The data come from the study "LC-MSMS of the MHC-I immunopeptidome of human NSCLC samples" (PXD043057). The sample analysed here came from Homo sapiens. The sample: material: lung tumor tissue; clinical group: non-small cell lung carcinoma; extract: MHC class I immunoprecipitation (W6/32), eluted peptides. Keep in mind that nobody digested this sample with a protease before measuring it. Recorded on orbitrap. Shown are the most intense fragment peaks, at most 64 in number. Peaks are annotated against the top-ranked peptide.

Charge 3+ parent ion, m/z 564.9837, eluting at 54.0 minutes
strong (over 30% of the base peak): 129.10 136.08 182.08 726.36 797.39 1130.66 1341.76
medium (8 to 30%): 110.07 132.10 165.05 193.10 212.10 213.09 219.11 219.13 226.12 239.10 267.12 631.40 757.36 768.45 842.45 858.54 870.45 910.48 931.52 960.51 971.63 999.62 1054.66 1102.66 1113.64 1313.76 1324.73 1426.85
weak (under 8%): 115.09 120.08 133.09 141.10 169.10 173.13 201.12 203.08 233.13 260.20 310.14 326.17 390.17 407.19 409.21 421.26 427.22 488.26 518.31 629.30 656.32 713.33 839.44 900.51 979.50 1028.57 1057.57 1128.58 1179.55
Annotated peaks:
120.08 → imm F
136.08 → imm Y
182.08 → y(1)
239.10 → y(2)
971.63 → a(8)
999.62 → b(8)
1102.66 → a(9)
1113.64 → b(9)-NH3
1130.66 → b(9)
1313.76 → a(11)
1324.73 → b(11)-NH3
1341.76 → b(11)
Call: RRFKGQILMPNIGY
Match probability: 0.90
PTMs: none
Chemical formula: C77H125N23O18S
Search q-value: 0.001
Protein match: Large ribosomal subunit protein eL32 (RPL32, P62910)
Residues: 47-60
Taxon: Homo sapiens
Precursor neutral mass: 1691.929 Da
Residues whose order the peaks leave open: R1-L8, P10-N11